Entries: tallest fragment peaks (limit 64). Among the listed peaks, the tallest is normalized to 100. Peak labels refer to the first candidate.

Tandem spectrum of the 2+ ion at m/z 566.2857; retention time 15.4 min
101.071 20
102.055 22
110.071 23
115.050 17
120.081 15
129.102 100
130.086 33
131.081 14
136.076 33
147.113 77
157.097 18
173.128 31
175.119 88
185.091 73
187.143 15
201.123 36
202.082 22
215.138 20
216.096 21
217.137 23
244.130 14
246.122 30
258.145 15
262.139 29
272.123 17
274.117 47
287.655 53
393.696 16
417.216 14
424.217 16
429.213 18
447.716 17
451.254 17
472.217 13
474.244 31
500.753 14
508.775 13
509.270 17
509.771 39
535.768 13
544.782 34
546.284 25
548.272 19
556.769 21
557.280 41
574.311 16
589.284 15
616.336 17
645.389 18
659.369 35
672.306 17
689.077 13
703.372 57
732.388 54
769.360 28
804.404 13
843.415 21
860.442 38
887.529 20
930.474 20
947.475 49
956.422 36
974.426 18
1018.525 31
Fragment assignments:
ion	m/z
y1	147.113
y2	262.139
y5	732.388
y6	860.442
y7	947.475
y7^2+	474.244
y8	1018.525
y8^2+	509.771
b2	185.091
b3	272.123
y1-H2O	129.102
y1-NH3	130.086
y6-NH3	843.415
y8-H2O^2+	500.753
a2	157.097
a3	244.130
prec-H2O^2+	557.280
imm(Q)	101.071
Plausible peptides:
- [Acetyl]-AASQDK[GG]LDK 0.99
Modified residues: acetylation on the N-terminus and a diglycine remnant of ubiquitin on K6 | Elemental formula: C46H78N14O19 | Error: +0.1 ppm | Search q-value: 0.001 | Measured neutral mass: 1130.557 Da | Stretches of unproven order: D5-L7

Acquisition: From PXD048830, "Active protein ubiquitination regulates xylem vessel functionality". The specimen is from Arabidopsis thaliana. For digestion, trypsin was used. Instrument: Q Exactive Plus, HCD.